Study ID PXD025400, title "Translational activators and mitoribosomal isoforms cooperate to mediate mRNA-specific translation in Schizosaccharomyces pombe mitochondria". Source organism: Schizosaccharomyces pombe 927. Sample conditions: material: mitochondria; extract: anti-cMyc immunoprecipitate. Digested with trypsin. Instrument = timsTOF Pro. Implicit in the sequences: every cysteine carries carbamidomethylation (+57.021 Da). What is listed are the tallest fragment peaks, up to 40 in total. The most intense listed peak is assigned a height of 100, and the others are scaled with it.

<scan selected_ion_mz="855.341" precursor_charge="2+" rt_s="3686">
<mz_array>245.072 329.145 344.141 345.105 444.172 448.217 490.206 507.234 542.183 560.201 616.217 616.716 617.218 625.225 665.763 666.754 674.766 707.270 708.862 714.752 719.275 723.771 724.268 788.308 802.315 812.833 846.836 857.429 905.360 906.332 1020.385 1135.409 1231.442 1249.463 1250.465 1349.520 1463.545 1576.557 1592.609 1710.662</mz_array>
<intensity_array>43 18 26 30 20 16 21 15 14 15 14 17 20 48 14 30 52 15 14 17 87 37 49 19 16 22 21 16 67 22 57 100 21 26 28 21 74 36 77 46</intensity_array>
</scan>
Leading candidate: SMRDNDWDDNVDEV
Match confidence: very strong
PTMs: none
Elemental formula: C68H100N20O30S
Share of listed intensity explained: 72%
Cleavages seen: 9 of 13
From protein: Golgi apparatus membrane protein tvp15 (tvp15, O14223)
Protein positions: 119-132
Protein's organism: Schizosaccharomyces pombe
Neutral mass: 1708.667 Da
Order taken from the database: S1-D4, N5-D6
Marked peaks:
1135.409 → b9
719.275 → b6
1592.609 → b13
1463.545 → b12
905.360 → b7
1020.385 → b8
674.766 → b11(2+)
724.268 → b12-NH3(2+) 13C
625.225 → b10(2+)
723.771 → b12-NH3(2+)
345.105 → internal-DND
1250.465 → b10 13C
1249.463 → b10
344.141 → y3-H2O
490.206 → b4
846.836 → parent-NH3(2+)
1231.442 → b10-H2O
444.172 → b7-H2O(2+)
617.218 → b10-NH3(2+) 13C
788.308 → y7-NH3
329.145 → internal-DNV
616.716 → b10-NH3(2+)
616.217 → b10-H2O(2+)
665.763 → b11-H2O(2+)